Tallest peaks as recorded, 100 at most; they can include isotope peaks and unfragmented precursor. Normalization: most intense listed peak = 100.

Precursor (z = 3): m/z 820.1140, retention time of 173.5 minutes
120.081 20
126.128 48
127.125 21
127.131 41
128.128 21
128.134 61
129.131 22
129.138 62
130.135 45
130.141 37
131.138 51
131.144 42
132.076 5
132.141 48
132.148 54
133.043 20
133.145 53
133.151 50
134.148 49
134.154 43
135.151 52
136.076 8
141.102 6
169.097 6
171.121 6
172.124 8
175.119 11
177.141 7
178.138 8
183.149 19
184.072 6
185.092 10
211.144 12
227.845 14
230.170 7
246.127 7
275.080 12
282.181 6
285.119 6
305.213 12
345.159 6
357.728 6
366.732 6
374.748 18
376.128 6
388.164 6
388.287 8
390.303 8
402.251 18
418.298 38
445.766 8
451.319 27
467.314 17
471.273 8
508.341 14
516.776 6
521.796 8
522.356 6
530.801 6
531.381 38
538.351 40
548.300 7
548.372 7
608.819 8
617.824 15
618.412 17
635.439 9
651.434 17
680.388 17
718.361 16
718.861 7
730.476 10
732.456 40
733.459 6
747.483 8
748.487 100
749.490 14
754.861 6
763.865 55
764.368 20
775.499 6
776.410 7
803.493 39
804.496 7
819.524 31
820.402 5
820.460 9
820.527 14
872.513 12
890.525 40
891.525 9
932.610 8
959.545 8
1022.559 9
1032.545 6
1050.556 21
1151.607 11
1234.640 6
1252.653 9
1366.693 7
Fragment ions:
  451.319 y1+
  522.356 y2+
  635.439 y3+
  748.487 y4+
  374.748 y4++
  932.610 y6+
  418.298 b1+
  531.381 b2+
  618.412 b3+
  732.456 b4+
  803.493 b5+
  890.525 b6+
  1050.556 b7+
  1151.607 b8+
  1252.653 b9+
  1366.693 b10+
  730.476 y4-H2O+
  872.513 b6-H2O+
  1032.545 b7-H2O+
  1234.640 b9-H2O+
  390.303 a1+
  775.499 a5+
  1022.559 a7+
  185.092 int AP[Oxidation]
  275.080 int NC[Carbamidomethyl]
  345.159 int C[Carbamidomethyl]LA
  376.128 int TNC[Carbamidomethyl]
  388.164 int NC[Carbamidomethyl]L
  133.043 imm(C(cam))
  305.213 whole tag
  126.128 reporter ion
  127.125 reporter ion
  127.131 reporter ion
  128.128 reporter ion
  128.134 reporter ion
  129.131 reporter ion
  129.138 reporter ion
  130.135 reporter ion
  130.141 reporter ion
  131.138 reporter ion
  131.144 reporter ion
  132.141 reporter ion
  132.148 reporter ion
  133.145 reporter ion
  133.151 reporter ion
  134.148 reporter ion
  134.154 reporter ion
  135.151 reporter ion
  733.459 b4+ M+1
  749.490 y4+ M+1
  804.496 b5+ M+1
  891.525 b6+ M+1
Putative peptide: [TMTpro]-IISNASC[Carbamidomethyl]TTNC[Carbamidomethyl]LAP[Oxidation]LAK[TMTpro] 40% / something unlisted 60%

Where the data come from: In terms of species, the sample is from Homo sapiens. Conditions of this sample: method: TMTpro 18-plex, Orbitrap HCD MS2. Digestion was done with trypsin. Fragmentation: HCD.